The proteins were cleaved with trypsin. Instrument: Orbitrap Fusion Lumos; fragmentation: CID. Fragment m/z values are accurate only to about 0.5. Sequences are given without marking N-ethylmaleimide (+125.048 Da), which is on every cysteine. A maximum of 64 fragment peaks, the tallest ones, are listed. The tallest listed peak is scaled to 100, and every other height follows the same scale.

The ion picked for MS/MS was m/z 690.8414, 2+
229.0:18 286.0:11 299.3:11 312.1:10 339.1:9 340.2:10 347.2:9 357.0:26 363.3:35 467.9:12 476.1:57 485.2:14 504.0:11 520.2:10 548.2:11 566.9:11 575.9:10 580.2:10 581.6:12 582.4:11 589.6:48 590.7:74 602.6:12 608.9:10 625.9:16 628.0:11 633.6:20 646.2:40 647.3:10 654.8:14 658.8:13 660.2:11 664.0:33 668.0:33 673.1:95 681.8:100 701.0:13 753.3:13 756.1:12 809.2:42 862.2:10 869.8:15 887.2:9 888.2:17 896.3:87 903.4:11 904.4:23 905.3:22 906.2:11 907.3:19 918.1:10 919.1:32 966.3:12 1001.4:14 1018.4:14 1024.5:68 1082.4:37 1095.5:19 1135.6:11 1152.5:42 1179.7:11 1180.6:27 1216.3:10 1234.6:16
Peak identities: 363.3 (y3), 476.1 (y4), 646.2 (y6), 809.2 (y7), 896.3 (y8), 1024.5 (y9), 1095.5 (y10), 548.2 (y10^2+), 1152.5 (y11), 229.0 (b2), 286.0 (b3), 357.0 (b4), 485.2 (b5), 1018.4 (b10), 1234.6 (b12), 1135.6 (y11-NH3), 339.1 (b4-H2O), 887.2 (b9-H2O), 888.2 (b9-NH3), 1001.4 (b10-NH3), 681.8 (prec-H2O^2+), 647.3 (y6 iso1)
Call: NNGAQSYGILSEK
Estimated confidence: 0.99
Backbone bonds with an ion: 9 of 12
Order not shown by the fragments: G8-I9, S11-E12